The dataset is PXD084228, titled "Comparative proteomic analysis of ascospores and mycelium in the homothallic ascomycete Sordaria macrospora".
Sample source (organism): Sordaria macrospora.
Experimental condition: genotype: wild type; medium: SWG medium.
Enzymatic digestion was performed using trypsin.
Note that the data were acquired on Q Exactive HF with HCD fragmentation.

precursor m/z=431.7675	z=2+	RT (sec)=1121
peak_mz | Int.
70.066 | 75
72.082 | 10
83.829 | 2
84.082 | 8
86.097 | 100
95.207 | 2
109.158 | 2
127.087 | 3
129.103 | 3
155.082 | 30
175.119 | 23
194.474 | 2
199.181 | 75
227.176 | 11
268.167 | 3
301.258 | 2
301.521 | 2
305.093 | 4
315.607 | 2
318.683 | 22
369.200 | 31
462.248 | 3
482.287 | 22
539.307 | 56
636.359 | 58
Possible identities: {"LIPGIGHR": "99%"}
Molecular formula: C39H67N13O9
Error: +2.3 ppm
Share of listed intensity explained: 93%
Taxon: Sordaria macrospora
Order not shown by the fragments: G6-H7
Ions assigned:
- 70.07: P immonium
- 86.10: L/I immonium
- 127.09: PG-CO internal
- 155.08: PG internal
- 175.12: y1
- 199.18: a2
- 227.18: b2
- 268.17: IPG internal
- 318.68: y6++
- 369.20: y3
- 462.25: PGIGH internal
- 482.29: y4
- 539.31: y5
- 636.36: y6